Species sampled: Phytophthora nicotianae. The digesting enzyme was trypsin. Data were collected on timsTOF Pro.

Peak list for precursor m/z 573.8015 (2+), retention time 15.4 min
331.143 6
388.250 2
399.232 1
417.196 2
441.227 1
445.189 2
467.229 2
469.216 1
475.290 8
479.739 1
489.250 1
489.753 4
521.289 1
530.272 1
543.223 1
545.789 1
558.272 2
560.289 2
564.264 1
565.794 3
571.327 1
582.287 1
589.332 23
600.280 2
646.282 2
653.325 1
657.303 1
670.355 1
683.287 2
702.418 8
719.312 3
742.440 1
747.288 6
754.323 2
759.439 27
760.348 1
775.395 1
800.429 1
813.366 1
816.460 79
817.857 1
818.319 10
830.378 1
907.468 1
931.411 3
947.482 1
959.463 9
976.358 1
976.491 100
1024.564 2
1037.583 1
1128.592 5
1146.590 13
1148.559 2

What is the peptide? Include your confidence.
GLC[+57.0215]GGINSGIAK
ID confidence: 99%
Other candidates: none found

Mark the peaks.
| m/z | ion |
|---|---|
| 331.143 | b3 |
| 417.196 | a5 |
| 445.189 | b5 |
| 475.290 | y5 |
| 479.739 | y10-H2O²⁺ |
| 558.272 | b6 |
| 571.327 | y6-H2O |
| 589.332 | y6 |
| 702.418 | y7 |
| 759.439 | y8 |
| 816.460 | y9 |
| 959.463 | y10-NH3 |
| 976.491 | y10 |
| 1146.590 | precursor |

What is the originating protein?
F-ATPase gamma subunit (L914_10223, W2GQV4), residues 108 to 119; it is shared, with other genes numbering 1.

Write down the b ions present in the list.
b3, b5 and b6.

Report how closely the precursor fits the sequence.
Using the theoretical m/z of 573.8004, one obtains an error of +1.9 ppm.